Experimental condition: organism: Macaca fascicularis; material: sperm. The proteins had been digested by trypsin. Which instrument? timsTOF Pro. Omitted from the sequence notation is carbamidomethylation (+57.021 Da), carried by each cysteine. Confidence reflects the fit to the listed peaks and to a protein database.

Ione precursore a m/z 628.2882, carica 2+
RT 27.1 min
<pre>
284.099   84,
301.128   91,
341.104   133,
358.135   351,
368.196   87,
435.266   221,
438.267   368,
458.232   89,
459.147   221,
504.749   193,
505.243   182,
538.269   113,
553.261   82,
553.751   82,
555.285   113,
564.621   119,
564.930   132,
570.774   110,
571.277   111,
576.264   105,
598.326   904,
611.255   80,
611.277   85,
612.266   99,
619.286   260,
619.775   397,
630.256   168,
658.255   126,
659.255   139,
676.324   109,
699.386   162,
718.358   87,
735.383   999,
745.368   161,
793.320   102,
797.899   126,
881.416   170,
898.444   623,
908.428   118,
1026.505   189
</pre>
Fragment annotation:
ion	m/z
y3+ +FLR	435.266
y4+ +Y	598.326
y5+ +H	735.383
y5++	368.196
y6+ +Y	898.444
y7+ +Q	1026.505
y8++ +N	570.774
b3+ +DNQ	358.135
b5+ +YH	658.255
y5-NH3+	718.358
y6-NH3+	881.416
y7-NH3++	505.243
b3-NH3+	341.104
a5+	630.256
p-H2O++	619.286
p-NH3++	619.775
internal YH	301.128
internal YHYF	611.255
y8++ isotope	571.277
Candidates: {"DNQYHYFLR": "99%"}
Error: -13.0 ppm
Share of listed intensity explained: 65%
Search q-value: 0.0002